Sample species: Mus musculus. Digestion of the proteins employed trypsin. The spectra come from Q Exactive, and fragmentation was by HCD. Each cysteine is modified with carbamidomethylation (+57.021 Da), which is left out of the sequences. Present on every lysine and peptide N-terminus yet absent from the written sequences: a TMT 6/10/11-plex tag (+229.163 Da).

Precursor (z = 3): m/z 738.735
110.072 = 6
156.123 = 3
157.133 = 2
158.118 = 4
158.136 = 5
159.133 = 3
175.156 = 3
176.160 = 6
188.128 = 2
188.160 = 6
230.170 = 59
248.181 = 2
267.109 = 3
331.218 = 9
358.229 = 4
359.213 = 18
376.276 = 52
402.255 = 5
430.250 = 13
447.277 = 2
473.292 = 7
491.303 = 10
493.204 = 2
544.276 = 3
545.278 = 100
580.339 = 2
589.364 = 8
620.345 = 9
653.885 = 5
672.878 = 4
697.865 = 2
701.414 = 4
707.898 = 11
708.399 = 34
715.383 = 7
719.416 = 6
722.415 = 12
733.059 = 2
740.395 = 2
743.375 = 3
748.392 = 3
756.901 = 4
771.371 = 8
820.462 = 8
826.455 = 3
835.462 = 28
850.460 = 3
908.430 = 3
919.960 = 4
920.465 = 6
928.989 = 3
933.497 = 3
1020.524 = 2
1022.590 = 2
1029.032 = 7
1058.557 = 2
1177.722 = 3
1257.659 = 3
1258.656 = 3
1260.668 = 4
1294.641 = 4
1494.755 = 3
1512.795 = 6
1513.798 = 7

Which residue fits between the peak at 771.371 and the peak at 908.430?
The residue mass of histidine (H) is 137.059, which matches the gap of 137.059.

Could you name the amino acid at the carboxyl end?
K, that is, lysine.

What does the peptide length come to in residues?
Peptide length = 13 residues.

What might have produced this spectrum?
EADPEHEKTVEDK (almost certain)

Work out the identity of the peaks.
376.276 = y1; 491.303 = y2; 620.345 = y3; 719.416 = y4; 820.462 = y5; 1177.722 = y6; 589.364 = y6++; 653.885 = y7++; 722.415 = y8++; 835.462 = y10++; 359.213 = b1; 430.250 = b2; 545.278 = b3; 771.371 = b5; 908.430 = b6; 697.865 = b8++; 748.392 = b9++; 919.960 = b12++; 473.292 = y2-H2O; 826.455 = y10-H2O++; 331.218 = a1; 402.255 = a2; 743.375 = a5; 733.059 = precursor-NH3+++; 267.109 = internal EH; 493.204 = internal PEHE; 850.460 = internal PEHEK; 110.072 = imm(H); 230.170 = whole tag; 920.465 = b12++ isotope